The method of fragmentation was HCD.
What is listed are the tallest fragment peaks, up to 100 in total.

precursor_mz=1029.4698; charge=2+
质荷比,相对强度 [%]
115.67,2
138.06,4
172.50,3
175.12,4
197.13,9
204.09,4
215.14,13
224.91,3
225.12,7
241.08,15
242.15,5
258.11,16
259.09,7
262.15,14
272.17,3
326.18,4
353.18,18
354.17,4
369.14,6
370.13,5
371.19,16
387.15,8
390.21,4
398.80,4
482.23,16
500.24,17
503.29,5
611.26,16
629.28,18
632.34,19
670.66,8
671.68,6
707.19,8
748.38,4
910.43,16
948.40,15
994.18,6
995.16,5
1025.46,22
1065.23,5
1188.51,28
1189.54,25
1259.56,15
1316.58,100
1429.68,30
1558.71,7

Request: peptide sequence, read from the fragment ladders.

The 2+ precursor at m/z 1029.4698 corresponds to a neutral mass of 2056.925 Da.

Take water plus a proton (19.018) as the start and read the y series from the C-terminus:
y1 175.12: +156.10 = R
y2 262.15: +87.03 = S
y3 390.21: +128.06 = Q
y4 503.29: +113.08 = L/I
y5 632.34: +129.05 = E
y7 910.43: +278.09 = a gap, perhaps D + Y, or F + M, or M + M(+15.99)
y8 1025.46: +115.03 = D
y9 1188.51: +163.05 = Y
y10 1259.56: +71.05 = A
y11 1316.58: +57.02 = G
y13 1558.71: +242.13 = a gap, perhaps E + L/I, or K + N
Difference between MH+ and the last y ion: 499.22 = an unread stretch

b ladder, starting at 1.007 for a proton, read from the N-terminus:
b 371.19: +370.18 = an unread stretch
b 500.24: +129.05 = E
b 629.28: +129.04 = E

From b 629.28, y 1316.58 and the neutral mass: 113.08 = L/I

Result: [gap 370.18]EELGAYD[gap 278.09]ELQSR, incomplete where a mass is shown. Read L as L or I.

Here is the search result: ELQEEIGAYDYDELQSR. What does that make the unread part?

The gap of 370.18 is ELQ, calculated 370.185.
The gap of 278.09 is YD, calculated 278.090.
The peptide's calculated mass is 2056.923 Da.

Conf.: 99%
Peak labels: 175.12: y1; 215.14: a2; 225.12: b2-H2O; 241.08: internal EE-H2O; 242.15: internal LQ; 258.11: internal QE; 259.09: internal EE; 262.15: y2; 353.18: b3-H2O; 354.17: b3-NH3; 369.14: internal QEE-H2O; 371.19: b3; 387.15: internal QEE; 390.21: y3; 482.23: b4-H2O; 500.24: b4; 503.29: y4; 611.26: b5-H2O; 629.28: b5; 632.34: y5; 910.43: y7; 1025.46: y8; 1188.51: y9; 1259.56: y10; 1316.58: y11; 1558.71: y13